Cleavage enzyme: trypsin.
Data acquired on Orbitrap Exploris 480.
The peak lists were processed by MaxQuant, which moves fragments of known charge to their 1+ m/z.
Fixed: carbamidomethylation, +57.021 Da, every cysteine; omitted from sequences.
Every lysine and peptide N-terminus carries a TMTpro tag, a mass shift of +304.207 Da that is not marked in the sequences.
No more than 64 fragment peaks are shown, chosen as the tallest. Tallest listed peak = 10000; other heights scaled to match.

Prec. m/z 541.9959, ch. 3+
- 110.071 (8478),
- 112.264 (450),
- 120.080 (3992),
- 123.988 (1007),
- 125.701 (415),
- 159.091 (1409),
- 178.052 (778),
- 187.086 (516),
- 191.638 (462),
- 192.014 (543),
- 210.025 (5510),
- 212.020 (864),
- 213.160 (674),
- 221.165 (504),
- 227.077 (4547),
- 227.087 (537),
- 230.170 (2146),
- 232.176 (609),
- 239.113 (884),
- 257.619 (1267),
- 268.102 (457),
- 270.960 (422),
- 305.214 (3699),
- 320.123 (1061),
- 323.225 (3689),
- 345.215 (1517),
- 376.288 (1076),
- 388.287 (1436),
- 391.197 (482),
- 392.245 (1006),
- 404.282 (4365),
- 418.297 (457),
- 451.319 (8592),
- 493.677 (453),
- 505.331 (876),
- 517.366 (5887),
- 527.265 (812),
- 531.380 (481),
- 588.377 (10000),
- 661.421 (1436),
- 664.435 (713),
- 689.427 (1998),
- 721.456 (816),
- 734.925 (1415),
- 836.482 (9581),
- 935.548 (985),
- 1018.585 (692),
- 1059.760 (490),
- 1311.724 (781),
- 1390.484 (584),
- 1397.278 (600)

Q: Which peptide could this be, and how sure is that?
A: {"VIFGDVTHK": "almost certain"}

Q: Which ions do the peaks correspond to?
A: 110.07 is imm H | 120.08 is imm F | 239.11 is internal TH | 305.21 is intact tag | 320.12 is internal FGD | 345.22 is y3++ | 376.29 is a1+ | 404.28 is b1+ | 451.32 is y1+ | 517.37 is b2+ | 588.38 is y2+ | 664.44 is b3+ | 689.43 is y3+ | 721.46 is b4+ | 836.48 is b5+ | 935.55 is b6+ | 1018.59 is b7-H2O+

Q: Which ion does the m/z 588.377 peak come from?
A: That's y2+ at m/z 588.377, in other words the last 2 residues (HK), charge 1+.

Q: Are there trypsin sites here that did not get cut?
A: No, none.

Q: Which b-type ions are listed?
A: b1, b2, b3, b4, b5 and b6.